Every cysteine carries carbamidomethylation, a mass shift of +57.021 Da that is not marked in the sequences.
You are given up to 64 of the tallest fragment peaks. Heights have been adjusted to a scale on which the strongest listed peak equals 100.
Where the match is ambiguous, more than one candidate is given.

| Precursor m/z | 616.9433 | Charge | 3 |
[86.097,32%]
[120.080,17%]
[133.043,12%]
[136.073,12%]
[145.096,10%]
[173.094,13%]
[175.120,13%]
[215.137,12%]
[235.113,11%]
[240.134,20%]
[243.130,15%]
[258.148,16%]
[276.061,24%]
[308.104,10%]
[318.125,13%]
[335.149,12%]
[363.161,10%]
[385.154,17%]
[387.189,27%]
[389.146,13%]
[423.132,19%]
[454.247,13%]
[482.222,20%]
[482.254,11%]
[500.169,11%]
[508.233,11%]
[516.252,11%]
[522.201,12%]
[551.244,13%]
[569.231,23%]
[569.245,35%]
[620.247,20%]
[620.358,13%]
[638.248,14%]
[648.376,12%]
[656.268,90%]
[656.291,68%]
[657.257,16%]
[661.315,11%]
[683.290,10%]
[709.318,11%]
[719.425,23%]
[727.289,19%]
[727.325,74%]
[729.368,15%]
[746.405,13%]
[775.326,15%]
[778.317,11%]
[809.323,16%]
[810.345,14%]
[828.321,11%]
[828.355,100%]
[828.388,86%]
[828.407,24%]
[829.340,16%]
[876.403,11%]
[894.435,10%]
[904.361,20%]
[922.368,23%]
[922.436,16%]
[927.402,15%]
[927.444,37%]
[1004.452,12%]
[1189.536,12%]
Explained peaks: 86.097 imm. L/I; 120.080 imm. F; 133.043 imm. C(cam); 145.096 TA-CO internal; 173.094 TA internal; 175.120 y1; 240.134 b3-H2O; 258.148 b3; 318.125 y2-NH3; 335.149 y2; 387.189 b4; 482.222 y3; 482.254 b5-H2O; 516.252 LELC internal; 522.201 CDFV internal; 551.244 y4-H2O; 569.245 y4; 656.291 y5; 709.318 y6-H2O; 727.325 y6; 775.326 b7; 810.345 y7-H2O; 828.355 y7; 927.444 y8; 1189.536 y10
Peptide: GSLELCDFVTASSFCR (99%)
Mods: only the fixed ones | Molecular formula: C78H121N21O27S2 | Theoretical neutral mass: 1847.8182 Da | Error: -5.5 ppm | Cleavages seen: 12 of 15 | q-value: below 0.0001 | From protein: U3 small nucleolar ribonucleoprotein protein IMP3 (IMP3, Q9NV31) | Location: 93-108 | Species: Homo sapiens | Measured neutral mass: 1847.808 Da

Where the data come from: Sample organism: Homo sapiens. Protein digestion was performed with trypsin. Spectrometer: TripleTOF 5600.